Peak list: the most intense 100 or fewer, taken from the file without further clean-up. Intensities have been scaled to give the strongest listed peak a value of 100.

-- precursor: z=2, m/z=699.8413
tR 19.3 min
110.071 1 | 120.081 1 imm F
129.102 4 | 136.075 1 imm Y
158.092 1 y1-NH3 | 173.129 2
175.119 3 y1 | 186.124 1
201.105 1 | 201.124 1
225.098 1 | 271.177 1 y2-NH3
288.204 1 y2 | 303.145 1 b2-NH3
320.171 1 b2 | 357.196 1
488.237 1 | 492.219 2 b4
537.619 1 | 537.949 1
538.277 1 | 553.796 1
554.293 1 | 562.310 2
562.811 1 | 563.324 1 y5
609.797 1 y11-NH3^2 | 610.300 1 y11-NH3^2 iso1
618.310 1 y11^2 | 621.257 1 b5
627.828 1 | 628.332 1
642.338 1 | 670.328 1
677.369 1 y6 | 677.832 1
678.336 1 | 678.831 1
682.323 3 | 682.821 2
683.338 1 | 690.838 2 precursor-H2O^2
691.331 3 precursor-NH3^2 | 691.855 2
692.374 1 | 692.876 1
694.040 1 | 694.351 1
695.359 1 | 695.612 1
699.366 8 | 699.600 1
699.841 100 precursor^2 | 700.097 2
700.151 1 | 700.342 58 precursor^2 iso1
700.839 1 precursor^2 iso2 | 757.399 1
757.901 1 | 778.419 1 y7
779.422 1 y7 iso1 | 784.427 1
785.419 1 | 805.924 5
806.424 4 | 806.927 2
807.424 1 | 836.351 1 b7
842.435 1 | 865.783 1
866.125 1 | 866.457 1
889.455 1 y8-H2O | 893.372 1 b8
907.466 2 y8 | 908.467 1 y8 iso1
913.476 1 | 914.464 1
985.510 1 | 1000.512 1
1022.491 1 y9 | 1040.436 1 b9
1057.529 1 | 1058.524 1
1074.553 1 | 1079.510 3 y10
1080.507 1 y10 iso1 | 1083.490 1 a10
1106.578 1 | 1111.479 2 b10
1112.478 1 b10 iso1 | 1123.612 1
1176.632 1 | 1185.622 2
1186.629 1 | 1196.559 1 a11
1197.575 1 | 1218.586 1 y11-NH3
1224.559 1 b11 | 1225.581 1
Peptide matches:
  YRGDETNGFALR (99%)
Modified residues: none
Calculated mass: 1397.6688 Da
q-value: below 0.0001
Species: Akkermansia muciniphila

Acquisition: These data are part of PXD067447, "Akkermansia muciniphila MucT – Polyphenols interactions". Taxonomy: Akkermansia muciniphila ATCC BAA-835. Sample conditions: strain: MucT (ATCC BAA-835); material: cells; medium: basal medium; treatment: vehicle control; time: 21 h. Cleaved with trypsin. MS2 spectra: HCD, acquired on Orbitrap Exploris 480.